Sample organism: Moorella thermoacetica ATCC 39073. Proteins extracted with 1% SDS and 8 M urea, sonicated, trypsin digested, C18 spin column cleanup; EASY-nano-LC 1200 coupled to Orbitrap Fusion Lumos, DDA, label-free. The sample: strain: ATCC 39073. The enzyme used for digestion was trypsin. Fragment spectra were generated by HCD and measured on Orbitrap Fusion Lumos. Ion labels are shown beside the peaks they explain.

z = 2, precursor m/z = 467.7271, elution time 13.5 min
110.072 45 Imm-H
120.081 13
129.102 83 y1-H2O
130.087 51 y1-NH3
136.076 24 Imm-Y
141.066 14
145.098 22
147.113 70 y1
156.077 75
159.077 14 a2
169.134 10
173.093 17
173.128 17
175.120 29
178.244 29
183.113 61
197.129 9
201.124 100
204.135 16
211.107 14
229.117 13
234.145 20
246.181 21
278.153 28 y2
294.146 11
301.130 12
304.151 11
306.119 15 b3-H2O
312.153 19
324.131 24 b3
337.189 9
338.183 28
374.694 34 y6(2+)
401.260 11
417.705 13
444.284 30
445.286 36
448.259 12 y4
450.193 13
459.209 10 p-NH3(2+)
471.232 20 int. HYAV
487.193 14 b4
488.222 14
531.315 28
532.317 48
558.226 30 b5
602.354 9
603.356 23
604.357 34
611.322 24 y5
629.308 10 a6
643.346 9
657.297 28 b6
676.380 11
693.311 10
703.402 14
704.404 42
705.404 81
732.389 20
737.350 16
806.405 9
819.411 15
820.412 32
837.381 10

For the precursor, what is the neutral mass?
Computed: 933.440 Da. Method: (m/z − 1.00728) × 2.

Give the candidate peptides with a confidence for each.
GEHYAVMK [99%]

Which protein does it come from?
Adenosylhomocysteinase (ahcY, Q2RKL5), residues 278 to 285 (shared; other genes: 1).